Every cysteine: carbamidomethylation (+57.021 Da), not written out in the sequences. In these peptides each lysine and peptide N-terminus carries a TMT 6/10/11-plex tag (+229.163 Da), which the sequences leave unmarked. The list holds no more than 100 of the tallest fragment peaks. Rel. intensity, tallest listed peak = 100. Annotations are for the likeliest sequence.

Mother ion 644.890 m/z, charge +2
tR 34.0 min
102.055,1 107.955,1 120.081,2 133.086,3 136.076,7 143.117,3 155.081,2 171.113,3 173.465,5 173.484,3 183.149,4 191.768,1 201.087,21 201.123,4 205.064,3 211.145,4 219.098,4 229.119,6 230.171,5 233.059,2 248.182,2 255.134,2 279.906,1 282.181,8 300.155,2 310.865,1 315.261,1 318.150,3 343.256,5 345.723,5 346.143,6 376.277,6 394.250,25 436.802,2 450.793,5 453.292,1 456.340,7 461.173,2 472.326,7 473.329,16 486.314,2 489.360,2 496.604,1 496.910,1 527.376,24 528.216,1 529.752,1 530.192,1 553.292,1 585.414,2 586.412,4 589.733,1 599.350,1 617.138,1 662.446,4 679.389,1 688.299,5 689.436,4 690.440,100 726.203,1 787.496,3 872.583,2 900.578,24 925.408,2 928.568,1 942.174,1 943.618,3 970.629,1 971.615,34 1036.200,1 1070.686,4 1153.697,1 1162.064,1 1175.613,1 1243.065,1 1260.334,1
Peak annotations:
y2 +EA	219.098
b1 +L	343.256
b2 +I	456.340
b3 +A	527.376
b4 +Y	690.440
b5 +P	787.496
b6 +I	900.578
b7 +A	971.615
b8 +V	1070.686
y2-H2O	201.087
y3-H2O	300.155
a1	315.261
a4	662.446
a6	872.583
a7	943.618
int(AV-CO)	143.117
int(AV)	171.113
int(PI-CO)	183.149
int(VE-CO)	201.123
int(PI)	211.145
int(VE)	229.119
int(PIA)	282.181
imm E	102.055
imm Y	136.076
cleaved tag	230.171
Plausible peptides:
1) LIAYPIAVEA, 0.99
Mods: only the fixed ones
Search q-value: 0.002
Protein match: Maltose/maltodextrin-binding periplasmic protein (malE, P0AEX9)
Location: 129-138
Taxon: Escherichia coli
Termini: one end was not made by the enzyme
Order not fixed by the main ion series: E9-A10

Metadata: Sample source (organism): Chlamydomonas reinhardtii. Recorded for this sample: material: extracellular vesicles from culture medium. Cleavage enzyme: trypsin. How were the spectra acquired? On Orbitrap Fusion, using HCD.